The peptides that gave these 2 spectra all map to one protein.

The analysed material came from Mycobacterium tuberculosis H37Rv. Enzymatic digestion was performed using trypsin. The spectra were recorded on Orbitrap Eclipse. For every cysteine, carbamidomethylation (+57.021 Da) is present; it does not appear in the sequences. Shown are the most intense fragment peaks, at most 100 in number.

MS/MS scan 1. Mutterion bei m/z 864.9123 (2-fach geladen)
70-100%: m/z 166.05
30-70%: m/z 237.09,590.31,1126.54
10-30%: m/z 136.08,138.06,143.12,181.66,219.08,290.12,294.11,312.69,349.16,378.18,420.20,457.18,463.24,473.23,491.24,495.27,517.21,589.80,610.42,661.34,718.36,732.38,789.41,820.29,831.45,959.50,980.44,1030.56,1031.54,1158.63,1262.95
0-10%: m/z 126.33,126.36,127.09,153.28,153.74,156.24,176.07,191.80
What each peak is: imm Y = 136.08; a2 = 143.12; y1 = 166.05; y2-H2O = 219.08; y2 = 237.09; y3 = 294.11; PGGH internal = 349.16; y4 = 457.18; PGGHAA internal = 491.24; b7 = 590.31; b8 = 661.34; b17 2+ = 718.36; b9 = 732.38; b10 = 831.45; b12 = 959.50; b13 = 1030.56
Top candidate: GLAPGGHAAVGAAQGGYGAM[Oxidation]
Certainty: 0.99

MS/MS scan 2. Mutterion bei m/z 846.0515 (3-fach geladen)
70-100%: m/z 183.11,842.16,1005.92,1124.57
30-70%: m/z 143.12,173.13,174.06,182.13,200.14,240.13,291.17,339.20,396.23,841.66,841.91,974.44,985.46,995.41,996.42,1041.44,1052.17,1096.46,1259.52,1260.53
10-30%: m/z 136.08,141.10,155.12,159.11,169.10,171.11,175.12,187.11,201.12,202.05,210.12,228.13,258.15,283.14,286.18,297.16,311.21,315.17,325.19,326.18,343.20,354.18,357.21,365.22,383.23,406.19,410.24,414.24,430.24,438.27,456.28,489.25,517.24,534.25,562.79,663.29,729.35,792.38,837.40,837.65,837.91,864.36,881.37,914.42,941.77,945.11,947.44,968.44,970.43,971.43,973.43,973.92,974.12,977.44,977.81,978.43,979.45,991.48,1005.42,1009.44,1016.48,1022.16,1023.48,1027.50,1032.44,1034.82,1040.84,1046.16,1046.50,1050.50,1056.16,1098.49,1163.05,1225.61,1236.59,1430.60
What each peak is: imm Y = 136.08; a2 = 143.12; b2 = 171.11; b3-H2O = 240.13; b3 = 258.15; PAGG internal = 283.14; SVV internal = 286.18; y3 = 291.17; APAG internal = 297.16; b4-H2O = 339.20; PAGGA internal = 354.18; b4 = 357.21; y4 = 406.19; b5-H2O = 438.27; b5 = 456.28; PAGGAY internal = 517.24; y5 = 534.25; y6 = 663.29; y14 2+ = 864.36; y7 = 881.37; y8 = 995.41; y18-H2O 2+ = 996.42; y18 2+ = 1005.42; y19-NH3 2+ = 1032.44; y9 = 1096.46; y10 = 1259.52; y10 M+1 = 1260.53
Top candidate: GISVVAPAGGAYSM[Oxidation]YTNW[Dioxidation]EQDGSK
Certainty: 0.90

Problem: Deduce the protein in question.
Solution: MPT51/MPB51 antigen (mpt51, P9WQN7).

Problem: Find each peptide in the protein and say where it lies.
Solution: GISVVAPAGGAYSMYTNWEQDGSK (91-114), GLAPGGHAAVGAAQGGYGAM (133-152).

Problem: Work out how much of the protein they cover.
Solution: That is 44 of 299 residues, so 15%.